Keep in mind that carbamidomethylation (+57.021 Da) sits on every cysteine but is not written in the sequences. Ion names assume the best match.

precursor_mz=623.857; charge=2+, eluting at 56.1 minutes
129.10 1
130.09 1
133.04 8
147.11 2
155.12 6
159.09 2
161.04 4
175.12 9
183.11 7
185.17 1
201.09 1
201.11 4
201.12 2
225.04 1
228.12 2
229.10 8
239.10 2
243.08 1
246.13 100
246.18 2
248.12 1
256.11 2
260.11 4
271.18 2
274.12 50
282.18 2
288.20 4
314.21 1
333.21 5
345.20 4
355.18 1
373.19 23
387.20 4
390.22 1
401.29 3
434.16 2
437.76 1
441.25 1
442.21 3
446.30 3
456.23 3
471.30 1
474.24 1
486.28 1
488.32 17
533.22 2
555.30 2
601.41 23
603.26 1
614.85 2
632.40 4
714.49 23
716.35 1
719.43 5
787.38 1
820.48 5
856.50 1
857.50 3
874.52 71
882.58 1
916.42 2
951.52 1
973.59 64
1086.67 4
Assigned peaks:
175.12,y1
288.20,y2
874.52,y7
437.76,y7 2+
973.59,y8
1086.67,y9
274.12,b2
373.19,b3
271.18,y2-NH3
856.50,y7-H2O
857.50,y7-NH3
256.11,b2-H2O
355.18,b3-H2O
442.21,b4-H2O
555.30,b5-H2O
133.04,a1
246.13,a2
345.20,a3
614.85,precursor-H2O 2+
183.11,internal-SL-H2O
201.12,internal-SL
314.21,internal-SLI
387.20,internal-ILC
Candidate sequences:
#1 CLVSLILCIR - near certain, 98%
Chemical formula: C54H99N15O14S2
Monoisotopic mass: 1245.6937 Da
Matched intensity: 70%
Cleavages seen: 5 of 9
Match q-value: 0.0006
Protein: Mucolipin-3 (MCOLN3, Q8TDD5)
Position in protein: 296-305
Taxon: Homo sapiens
Neutral mass: 1245.699 Da
Cleavage: one end was not made by the enzyme
Stretches of unproven order: S4-C8

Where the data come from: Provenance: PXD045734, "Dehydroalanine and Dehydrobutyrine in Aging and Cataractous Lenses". Source species: Homo sapiens. Recorded for this sample: material: lens fiber cells; extract: urea-insoluble fraction; lens region: outer nucleus. The proteins were cleaved with trypsin. Instrument used: Q Exactive. Fragmentation used: HCD.